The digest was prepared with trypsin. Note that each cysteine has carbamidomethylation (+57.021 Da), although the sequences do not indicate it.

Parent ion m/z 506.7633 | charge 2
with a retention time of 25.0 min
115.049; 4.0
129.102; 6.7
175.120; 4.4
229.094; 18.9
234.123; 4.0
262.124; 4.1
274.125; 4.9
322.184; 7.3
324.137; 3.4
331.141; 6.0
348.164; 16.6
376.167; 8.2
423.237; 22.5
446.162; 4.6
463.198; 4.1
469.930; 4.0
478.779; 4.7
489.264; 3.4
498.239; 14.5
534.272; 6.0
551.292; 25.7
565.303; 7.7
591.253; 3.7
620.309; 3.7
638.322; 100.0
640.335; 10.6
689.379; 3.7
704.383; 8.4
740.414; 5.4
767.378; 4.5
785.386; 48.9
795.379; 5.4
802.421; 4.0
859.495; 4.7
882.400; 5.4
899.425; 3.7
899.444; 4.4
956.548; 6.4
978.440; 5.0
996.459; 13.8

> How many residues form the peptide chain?
Residue count: 9.

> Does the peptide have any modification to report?
No reportable modification.

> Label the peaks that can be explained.
638.32: y5+, 785.39: y6+, 551.29: y4+, 423.24: y3+, 498.24: prec-NH3++, 322.18: y2+, 534.27: y4-NH3+, 767.38: y6-H2O+, 175.12: y1+, 115.05: b2+, 620.31: y5-H2O+

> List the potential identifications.
GGLFSQTFR
Match probability: 0.99
Not ruled out: none found

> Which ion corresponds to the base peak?
Ion: y5+. m/z: 638.322. Corresponds to the last 5 residues (SQTFR), charge 1+.

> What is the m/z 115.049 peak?
It is b2+ at m/z 115.049: the first 2 residues (GG), charge 1+.